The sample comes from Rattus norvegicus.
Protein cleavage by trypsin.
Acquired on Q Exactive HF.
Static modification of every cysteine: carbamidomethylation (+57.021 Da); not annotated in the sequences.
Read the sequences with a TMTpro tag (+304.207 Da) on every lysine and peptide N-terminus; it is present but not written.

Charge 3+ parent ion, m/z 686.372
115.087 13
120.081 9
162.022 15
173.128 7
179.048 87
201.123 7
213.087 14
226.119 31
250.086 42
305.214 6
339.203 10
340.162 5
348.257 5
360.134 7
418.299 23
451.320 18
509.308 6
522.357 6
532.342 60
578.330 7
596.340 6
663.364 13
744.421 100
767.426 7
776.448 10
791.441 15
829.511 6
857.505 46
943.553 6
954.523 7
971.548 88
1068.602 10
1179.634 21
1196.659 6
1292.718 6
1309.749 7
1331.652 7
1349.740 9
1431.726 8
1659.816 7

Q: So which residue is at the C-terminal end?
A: C, cysteine.

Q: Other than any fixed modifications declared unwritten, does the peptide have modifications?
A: Negative.

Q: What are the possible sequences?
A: INPDINPQLGISLQAC
Conf.: confident, 99%

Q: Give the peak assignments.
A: 179.048 -> y1; 250.086 -> y2; 418.299 -> b1; 532.342 -> b2; 744.421 -> b4; 857.505 -> b5; 971.548 -> b6; 1068.602 -> b7; 1196.659 -> b8; 1309.749 -> b9; 360.134 -> y3-18; 954.523 -> b6-17; 1179.634 -> b8-17; 1292.718 -> b9-17; 1349.740 -> b10-17; 829.511 -> a5; 943.553 -> a6; 173.128 -> int. IS-28; 201.123 -> int. IS; 213.087 -> int. PD; 226.119 -> int. PQ; 339.203 -> int. PQL; 340.162 -> int. NPQ; 509.308 -> int. PQLGI; 596.340 -> int. PQLGIS; 305.214 -> cleaved tag

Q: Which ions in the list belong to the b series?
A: b1, b2, b4, b5, b6, b7, b8 and b9.

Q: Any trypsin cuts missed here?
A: There are none.